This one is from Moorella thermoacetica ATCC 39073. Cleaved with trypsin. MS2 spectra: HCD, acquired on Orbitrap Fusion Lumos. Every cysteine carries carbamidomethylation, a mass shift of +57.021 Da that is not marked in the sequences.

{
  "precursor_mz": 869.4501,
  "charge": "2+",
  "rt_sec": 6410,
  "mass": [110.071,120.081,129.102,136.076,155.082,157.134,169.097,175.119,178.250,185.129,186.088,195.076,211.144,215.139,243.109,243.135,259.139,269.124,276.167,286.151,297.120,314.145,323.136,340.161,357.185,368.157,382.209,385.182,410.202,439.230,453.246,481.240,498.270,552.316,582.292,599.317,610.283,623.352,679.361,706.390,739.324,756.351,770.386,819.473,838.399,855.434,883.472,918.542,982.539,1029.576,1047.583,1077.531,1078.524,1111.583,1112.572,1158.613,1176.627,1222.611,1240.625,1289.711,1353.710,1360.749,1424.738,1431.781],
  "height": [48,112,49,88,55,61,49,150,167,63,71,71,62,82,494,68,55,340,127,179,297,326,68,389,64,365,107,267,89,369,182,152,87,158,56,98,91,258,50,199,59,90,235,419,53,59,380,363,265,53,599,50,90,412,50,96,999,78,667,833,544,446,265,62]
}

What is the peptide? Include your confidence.
AGNAALEEVIM(+15.99)ALYTR (99%)

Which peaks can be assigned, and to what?
* 175.119 = y1
* 276.167 = y2
* 439.230 = y3
* 552.316 = y4
* 623.352 = y5
* 770.386 = y6
* 883.472 = y7
* 982.539 = y8
* 1111.583 = y9
* 1240.625 = y10
* 1353.710 = y11
* 1424.738 = y12
* 243.109 = b3
* 314.145 = b4
* 385.182 = b5
* 498.270 = b6
* 756.351 = b8
* 259.139 = y2-NH3
* 706.390 = y6-CH4SO
* 819.473 = y7-CH4SO
* 918.542 = y8-CH4SO
* 1047.583 = y9-CH4SO
* 1176.627 = y10-CH4SO
* 1222.611 = y10-H2O
* 1289.711 = y11-CH4SO
* 1360.749 = y12-CH4SO
* 1431.781 = y13-CH4SO
* 297.120 = b4-NH3
* 368.157 = b5-NH3
* 481.240 = b6-NH3
* 610.283 = b7-NH3
* 739.324 = b8-NH3
* 838.399 = b9-NH3
* 286.151 = a4
* 157.134 = int AL-CO
* 185.129 = int AL
* 186.088 = int NA
* 215.139 = int LE-CO
* 243.135 = int LE
* 136.076 = immonium Y